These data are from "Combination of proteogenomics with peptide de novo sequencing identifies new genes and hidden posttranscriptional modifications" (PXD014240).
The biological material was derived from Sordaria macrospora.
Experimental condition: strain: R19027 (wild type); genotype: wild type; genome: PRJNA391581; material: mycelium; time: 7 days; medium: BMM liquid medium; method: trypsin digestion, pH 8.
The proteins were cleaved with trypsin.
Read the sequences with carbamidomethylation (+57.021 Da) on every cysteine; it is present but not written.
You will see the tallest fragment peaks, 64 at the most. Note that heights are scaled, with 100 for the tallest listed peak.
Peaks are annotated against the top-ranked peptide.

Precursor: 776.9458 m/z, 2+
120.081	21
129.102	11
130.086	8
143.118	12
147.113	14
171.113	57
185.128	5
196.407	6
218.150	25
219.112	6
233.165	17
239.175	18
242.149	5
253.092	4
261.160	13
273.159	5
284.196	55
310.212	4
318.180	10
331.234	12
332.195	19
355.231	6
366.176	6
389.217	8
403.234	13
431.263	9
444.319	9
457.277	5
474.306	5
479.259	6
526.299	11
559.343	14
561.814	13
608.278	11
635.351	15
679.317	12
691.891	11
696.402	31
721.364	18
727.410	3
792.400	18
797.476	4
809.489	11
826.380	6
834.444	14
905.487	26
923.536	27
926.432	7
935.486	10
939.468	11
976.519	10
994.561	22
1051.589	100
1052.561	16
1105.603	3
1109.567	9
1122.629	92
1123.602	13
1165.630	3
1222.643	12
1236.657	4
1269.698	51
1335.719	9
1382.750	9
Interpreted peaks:
* 147.113 = y(1) +K
* 218.150 = y(2) +A
* 331.234 = y(3) +I
* 444.319 = y(4) +I
* 559.343 = y(5) +D
* 696.402 = y(6) +H
* 809.489 = y(7) +I
* 923.536 = y(8) +N
* 1051.589 = y(10) +GA
* 526.299 = y(10)²⁺
* 1122.629 = y(11) +A
* 561.814 = y(11)²⁺
* 1269.698 = y(12) +F
* 635.351 = y(12)²⁺
* 691.891 = y(13)²⁺ +L
* 727.410 = y(14)²⁺ +A
* 171.113 = b(2) +VA
* 284.196 = b(3) +L
* 431.263 = b(4) +F
* 994.561 = b(10)
* 1109.567 = b(11) +D
* 1222.643 = b(12) +I
* 129.102 = y(1)-H2O
* 130.086 = y(1)-NH3
* 1105.603 = y(11)-NH3
* 143.118 = a(2)
* 185.128 = int. AL
* 219.112 = int. FA
* 233.165 = int. LF-CO
* 253.092 = int. HD
* 261.160 = int. LF
* 332.195 = int. ALF
* 366.176 = int. IHD
* 389.217 = int. LFAG
* 403.234 = int. ALFA
* 479.259 = int. IHDI
* 120.081 = imm F
Candidate sequences:
#1 VALFAGANIHDIIAK (prob. 99%)
Mods: none
Chemical formula: C72H117N19O19
Precursor error: -0.2 ppm
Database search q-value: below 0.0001
Source protein: Protein phosphatase 2C homolog 2 (SMACR_06516, A0A8S8ZGC1)
Location: 75-89
Protein's organism: Sordaria macrospora